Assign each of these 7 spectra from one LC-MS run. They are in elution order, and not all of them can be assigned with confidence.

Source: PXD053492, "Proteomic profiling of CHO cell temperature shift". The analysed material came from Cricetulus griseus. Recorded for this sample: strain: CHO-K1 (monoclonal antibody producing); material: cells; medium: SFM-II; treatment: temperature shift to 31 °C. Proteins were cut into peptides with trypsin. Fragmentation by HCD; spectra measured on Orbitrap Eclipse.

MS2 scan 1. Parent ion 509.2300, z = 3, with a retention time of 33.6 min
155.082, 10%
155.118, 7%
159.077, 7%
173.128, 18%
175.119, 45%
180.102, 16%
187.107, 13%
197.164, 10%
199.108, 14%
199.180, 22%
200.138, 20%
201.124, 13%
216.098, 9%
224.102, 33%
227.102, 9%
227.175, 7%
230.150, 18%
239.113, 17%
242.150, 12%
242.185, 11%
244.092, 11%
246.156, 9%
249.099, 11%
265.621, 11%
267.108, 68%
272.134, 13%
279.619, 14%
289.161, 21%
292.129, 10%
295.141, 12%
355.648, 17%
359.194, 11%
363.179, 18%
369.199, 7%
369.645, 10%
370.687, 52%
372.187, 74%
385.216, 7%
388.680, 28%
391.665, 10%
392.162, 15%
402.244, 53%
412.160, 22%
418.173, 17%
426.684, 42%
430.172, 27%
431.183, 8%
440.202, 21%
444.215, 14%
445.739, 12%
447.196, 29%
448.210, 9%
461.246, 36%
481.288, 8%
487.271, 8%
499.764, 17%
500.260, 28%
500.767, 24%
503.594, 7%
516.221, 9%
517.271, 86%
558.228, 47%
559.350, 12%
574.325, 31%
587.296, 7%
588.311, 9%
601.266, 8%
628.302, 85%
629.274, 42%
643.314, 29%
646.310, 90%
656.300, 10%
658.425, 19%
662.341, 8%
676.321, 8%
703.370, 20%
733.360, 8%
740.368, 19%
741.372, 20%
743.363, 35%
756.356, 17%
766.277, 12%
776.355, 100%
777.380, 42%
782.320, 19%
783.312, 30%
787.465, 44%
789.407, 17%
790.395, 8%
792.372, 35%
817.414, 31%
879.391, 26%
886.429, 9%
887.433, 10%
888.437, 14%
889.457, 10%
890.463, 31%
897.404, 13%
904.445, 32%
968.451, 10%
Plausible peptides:
1) HEYQAN[-17.0265]GPEDLNR | uncertain
Identified fragments: 646.310 [y5+] | 517.271 [y4+] | 628.302 [y5-H2O+] | 372.187 [y6++] | 267.108 [b2+] | 402.244 [y3+] | 558.228 [b4+] | 175.119 [y1+] | 629.274 [b5+] | 743.363 [y6+] | 783.312 [b7+] | 430.172 [b3+] | 879.391 [y8-H2O+] | 412.160 [b3-H2O+] | 289.161 [y2+] | 440.202 [y8-H2O++] | 363.179 [y6-H2O++] | 239.113 [a2+] | 392.162 [b7++] | 279.619 [b4++] | 199.108 [int. PE-CO] | 897.404 [y8+] | 272.134 [y2-NH3+] | 766.277 [b7-NH3+] | 249.099 [b2-H2O+] | 292.129 [int. YQ] | 968.451 [y9+] | 155.082 [int. GP] | 227.102 [int. PE] | 385.216 [y3-NH3+]

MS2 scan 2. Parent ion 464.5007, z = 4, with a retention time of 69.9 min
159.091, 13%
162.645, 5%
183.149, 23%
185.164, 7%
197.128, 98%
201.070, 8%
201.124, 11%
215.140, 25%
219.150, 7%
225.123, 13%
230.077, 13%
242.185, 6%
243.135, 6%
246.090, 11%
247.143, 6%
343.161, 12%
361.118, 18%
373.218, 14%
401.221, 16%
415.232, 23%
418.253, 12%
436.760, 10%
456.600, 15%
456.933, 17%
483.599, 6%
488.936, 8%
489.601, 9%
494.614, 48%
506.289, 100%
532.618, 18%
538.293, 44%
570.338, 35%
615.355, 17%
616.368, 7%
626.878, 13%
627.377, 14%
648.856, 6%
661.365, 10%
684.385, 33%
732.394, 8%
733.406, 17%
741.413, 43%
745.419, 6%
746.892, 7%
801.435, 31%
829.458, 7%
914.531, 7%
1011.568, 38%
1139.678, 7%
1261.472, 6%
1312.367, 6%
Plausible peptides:
1) ELMNDIKPIWQRPSK | secure
Monoisotopic mass: 1853.9822 Da | Explained intensity: 65%
Identified fragments: 506.289 [y8++] | 494.614 [y12+++] | 538.293 [y13+++] | 741.413 [y12++] | 1011.568 [y8+] | 570.338 [y9++] | 684.385 [y11++] | 801.435 [y6+] | 215.140 [a2+] | 361.118 [int. MND] | 615.355 [y5+] | 456.933 [y11+++ 13C] | 401.221 [y6++] | 456.600 [y11+++] | 627.377 [y10++ 13C] | 626.878 [y10++] | 159.091 [Imm-W] | 225.123 [b2-H2O+] | 230.077 [int. ND] | 343.161 [int. NDI] | 418.253 [y10+++] | 246.090 [int. MN] | 914.531 [y7+] | 1139.678 [y9+] | 242.185 [int. IK] | 243.135 [b2+]

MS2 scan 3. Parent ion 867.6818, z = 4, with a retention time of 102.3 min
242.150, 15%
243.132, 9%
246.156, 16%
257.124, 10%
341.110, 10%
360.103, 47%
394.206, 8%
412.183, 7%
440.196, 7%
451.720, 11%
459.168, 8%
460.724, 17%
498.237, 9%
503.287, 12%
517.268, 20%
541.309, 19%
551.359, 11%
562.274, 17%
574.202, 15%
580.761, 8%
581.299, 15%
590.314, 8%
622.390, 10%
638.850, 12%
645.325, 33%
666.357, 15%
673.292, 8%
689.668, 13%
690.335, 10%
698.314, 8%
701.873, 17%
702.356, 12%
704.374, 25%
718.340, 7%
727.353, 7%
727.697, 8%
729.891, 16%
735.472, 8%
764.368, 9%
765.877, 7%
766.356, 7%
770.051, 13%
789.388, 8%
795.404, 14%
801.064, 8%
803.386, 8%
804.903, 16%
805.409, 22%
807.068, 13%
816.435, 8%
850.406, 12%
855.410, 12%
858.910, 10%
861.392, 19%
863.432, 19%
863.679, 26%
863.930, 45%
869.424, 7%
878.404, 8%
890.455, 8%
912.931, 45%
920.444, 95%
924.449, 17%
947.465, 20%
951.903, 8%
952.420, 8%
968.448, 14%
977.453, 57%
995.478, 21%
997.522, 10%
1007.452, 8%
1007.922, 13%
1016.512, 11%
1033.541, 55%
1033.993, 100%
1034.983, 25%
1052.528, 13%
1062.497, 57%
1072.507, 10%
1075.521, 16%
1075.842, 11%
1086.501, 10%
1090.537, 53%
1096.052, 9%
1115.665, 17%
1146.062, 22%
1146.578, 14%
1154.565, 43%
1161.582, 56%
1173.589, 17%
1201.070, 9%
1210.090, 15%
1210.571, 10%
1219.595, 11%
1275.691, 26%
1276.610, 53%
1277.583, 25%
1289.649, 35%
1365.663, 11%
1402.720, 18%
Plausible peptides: unidentified

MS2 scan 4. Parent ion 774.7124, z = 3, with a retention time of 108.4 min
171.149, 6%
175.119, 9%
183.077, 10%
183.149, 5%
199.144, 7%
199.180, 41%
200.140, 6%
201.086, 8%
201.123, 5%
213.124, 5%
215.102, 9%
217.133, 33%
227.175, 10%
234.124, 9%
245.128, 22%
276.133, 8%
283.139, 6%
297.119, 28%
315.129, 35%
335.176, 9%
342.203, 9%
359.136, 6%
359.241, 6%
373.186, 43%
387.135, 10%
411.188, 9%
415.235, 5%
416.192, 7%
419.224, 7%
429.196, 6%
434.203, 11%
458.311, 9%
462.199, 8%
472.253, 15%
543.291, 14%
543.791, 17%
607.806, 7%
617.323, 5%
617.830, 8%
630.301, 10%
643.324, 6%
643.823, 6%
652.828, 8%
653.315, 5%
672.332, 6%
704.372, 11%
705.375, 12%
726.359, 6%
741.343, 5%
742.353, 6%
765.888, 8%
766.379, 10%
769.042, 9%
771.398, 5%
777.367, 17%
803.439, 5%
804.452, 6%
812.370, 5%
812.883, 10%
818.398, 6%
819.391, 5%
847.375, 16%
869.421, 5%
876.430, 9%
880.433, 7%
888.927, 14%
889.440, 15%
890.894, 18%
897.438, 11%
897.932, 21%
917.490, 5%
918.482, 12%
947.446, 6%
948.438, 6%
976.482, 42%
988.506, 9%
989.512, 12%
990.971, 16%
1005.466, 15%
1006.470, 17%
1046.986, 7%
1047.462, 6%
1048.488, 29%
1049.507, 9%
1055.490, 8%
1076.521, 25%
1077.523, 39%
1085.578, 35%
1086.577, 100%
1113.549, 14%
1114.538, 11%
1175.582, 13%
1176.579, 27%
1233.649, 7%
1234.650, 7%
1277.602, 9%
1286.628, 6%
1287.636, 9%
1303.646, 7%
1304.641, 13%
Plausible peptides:
1) LIDWGLAEFYHPAQ[+0.9840]EYNVR | outside chance
2) LIDWGLAEFYHPAQEYN[+0.9840]VR | outside chance
Positional isomers that this scan does not fully resolve.
Identified fragments for the first candidate: 199.180 [a2+] | 1048.488 [y17++] | 897.932 [y15++] | 777.367 [y12++] | 990.971 [y16++] | 888.927 [y15-H2O++] | 1114.538 [y9+] | 227.175 [b2+] | 812.883 [y13++] | 630.301 [y10-H2O++] | 1277.602 [y10+] | 342.203 [b3+] | 175.119 [y1+] | 769.042 [p-NH3+++] | 880.433 [y7+] | 869.421 [y14++]

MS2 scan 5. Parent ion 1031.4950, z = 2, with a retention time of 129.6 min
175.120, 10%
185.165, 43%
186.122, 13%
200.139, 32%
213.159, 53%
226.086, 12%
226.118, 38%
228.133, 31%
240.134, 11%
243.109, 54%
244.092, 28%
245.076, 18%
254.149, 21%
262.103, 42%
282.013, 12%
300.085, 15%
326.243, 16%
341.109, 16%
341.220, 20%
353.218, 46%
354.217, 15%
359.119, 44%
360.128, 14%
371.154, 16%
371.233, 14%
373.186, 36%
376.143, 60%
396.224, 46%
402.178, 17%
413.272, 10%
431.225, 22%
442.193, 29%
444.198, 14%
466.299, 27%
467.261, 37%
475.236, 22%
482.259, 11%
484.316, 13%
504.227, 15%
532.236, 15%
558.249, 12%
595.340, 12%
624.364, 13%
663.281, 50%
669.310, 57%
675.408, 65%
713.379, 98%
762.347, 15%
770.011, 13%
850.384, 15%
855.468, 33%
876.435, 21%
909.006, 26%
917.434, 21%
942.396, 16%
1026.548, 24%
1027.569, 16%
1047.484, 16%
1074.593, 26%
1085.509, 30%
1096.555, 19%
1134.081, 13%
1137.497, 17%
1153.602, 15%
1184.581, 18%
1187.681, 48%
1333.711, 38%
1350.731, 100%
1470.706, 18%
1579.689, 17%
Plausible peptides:
1) VIISAPSADAPMFVMGVNQD | secure
Monoisotopic mass: 2060.9911 Da | Explained intensity: 29%
Identified fragments: 376.143 [y3+] | 213.159 [b2+] | 663.281 [y6+] | 359.119 [y3-NH3+] | 185.165 [a2+] | 262.103 [y2+] | 442.193 [int. PSADA] | 244.092 [y2-H2O+] | 466.299 [b5-H2O+] | 475.236 [int. PMFV] | 245.076 [y2-NH3+] | 402.178 [int. MGVN] | 1137.497 [y10+] | 326.243 [b3+] | 371.154 [int. PSAD] | 762.347 [y7+] | 1153.602 [b12+] | 532.236 [y5+] | 484.316 [b5+] | 413.272 [b4+]

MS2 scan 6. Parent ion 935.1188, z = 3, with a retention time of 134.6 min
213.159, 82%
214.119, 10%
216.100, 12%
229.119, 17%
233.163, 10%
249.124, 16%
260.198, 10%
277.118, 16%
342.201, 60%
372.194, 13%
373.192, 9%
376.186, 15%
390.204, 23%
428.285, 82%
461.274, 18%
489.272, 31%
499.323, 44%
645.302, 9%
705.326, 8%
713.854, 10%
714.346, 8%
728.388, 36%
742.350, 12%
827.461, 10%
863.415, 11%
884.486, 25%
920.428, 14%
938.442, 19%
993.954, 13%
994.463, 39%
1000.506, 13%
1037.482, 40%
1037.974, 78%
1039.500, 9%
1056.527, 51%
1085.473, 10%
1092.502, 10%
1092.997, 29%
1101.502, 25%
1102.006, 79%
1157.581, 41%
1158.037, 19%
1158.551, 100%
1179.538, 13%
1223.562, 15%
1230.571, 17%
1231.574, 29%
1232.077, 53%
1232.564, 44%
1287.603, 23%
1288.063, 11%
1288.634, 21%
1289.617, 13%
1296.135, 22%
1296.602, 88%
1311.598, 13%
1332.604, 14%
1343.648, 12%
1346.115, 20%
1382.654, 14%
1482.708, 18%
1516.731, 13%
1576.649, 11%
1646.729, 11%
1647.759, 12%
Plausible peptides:
1) IVEFLQSFDEITAMTGDGVNDAPALK with a sodium ion in place of a proton (+21.982 Da) (unlocalised) | probable
Identified fragments: 213.159 [b2+] | 428.285 [y4+] | 342.201 [b3+] | 1232.077 [y23++ 13C] | 1056.527 [y11+] | 499.323 [y5+] | 1157.581 [y12+] | 1037.482 [y20++] | 728.388 [y7+] | 489.272 [b4+] | 1092.997 [y21-NH3++] | 1231.574 [y23++] | 1101.502 [b9+] | 884.486 [y9+] | 390.204 [int. EFL] | 1287.603 [y24-NH3++] | 1288.634 [y13+] | 1158.037 [y22++] | 461.274 [a4+] | 1230.571 [b10+] | 229.119 [int. VE] | 249.124 [int. EF-CO] | 277.118 [int. EF] | 376.186 [int. VEF] | 920.428 [y18++] | 993.954 [y19++] | 372.194 [int. EFL-H2O] | 216.100 [int. QS] | 1343.648 [b11+] | 1092.502 [y21-H2O++] | 827.461 [y8+] | 214.119 [int. VN] | 260.198 [y2+] | 1039.500 [y11-NH3+]

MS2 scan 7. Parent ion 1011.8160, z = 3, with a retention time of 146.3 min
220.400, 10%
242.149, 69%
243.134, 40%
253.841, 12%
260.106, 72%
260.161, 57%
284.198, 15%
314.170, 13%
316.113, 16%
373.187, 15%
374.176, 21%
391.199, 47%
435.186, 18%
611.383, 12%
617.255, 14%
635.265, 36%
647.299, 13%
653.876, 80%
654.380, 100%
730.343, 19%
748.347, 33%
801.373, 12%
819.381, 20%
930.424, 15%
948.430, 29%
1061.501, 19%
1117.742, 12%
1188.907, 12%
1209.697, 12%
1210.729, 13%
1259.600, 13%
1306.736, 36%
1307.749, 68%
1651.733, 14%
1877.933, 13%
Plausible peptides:
1) TAFDEAIAELDTLSEESYKDSTLIMQL | probable
Monoisotopic mass: 3032.4424 Da | Explained intensity: 49%
Identified fragments: 242.149 [y2-H2O+] | 260.161 [y2+] | 391.199 [y3+] | 243.134 [y2-NH3+] | 635.265 [b6+] | 748.347 [b7+] | 948.430 [b9+] | 374.176 [y3-NH3+] | 819.381 [b8+] | 1061.501 [b10+] | 730.343 [b7-H2O+] | 435.186 [b4+] | 316.113 [int. DEA] | 373.187 [y3-H2O+] | 930.424 [b9-H2O+] | 617.255 [b6-H2O+] | 314.170 [int. EAI] | 801.373 [b8-H2O+]